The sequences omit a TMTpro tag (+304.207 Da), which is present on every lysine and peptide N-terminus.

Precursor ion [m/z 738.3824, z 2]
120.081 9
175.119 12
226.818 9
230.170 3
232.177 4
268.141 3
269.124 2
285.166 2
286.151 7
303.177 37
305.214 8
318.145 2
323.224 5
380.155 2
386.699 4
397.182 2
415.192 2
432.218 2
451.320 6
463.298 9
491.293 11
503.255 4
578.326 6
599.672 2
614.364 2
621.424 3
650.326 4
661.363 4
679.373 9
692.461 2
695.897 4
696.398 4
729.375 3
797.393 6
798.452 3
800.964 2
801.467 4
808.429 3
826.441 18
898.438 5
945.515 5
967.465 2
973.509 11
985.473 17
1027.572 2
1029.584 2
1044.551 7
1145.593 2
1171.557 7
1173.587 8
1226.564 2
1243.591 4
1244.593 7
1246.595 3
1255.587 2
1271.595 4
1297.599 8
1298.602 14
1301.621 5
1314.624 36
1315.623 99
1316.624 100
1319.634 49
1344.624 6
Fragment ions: 175.119 = y1, 303.177 = y2, 432.218 = y3, 503.255 = y4, 650.326 = y5, 797.393 = y6, 898.438 = y7, 985.473 = y8, 491.293 = b1, 578.326 = b2, 679.373 = b3, 826.441 = b4, 973.509 = b5, 1044.551 = b6, 1173.587 = b7, 285.166 = y2-18, 286.151 = y2-17, 415.192 = y3-17, 967.465 = y8-18, 661.363 = b3-18, 808.429 = b4-18, 463.298 = a1, 798.452 = a4, 945.515 = a5, 1145.593 = a7, 729.375 = precursor-18(2+), 120.081 = immonium F, 305.214 = whole tag
Proposed sequence: WSTFFAEQR
Estimated probability: 0.99
Modified residues: only the fixed ones
Chemical formula: C63[13C]7H99N15[15N]2O18
Calculated mass: 1474.7530 Da
Precursor error: -1.8 ppm
Matched intensity: 34%
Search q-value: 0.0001
Neutral mass: 1474.750 Da

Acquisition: The protease used was trypsin. Acquisition instrument: Orbitrap Fusion Lumos.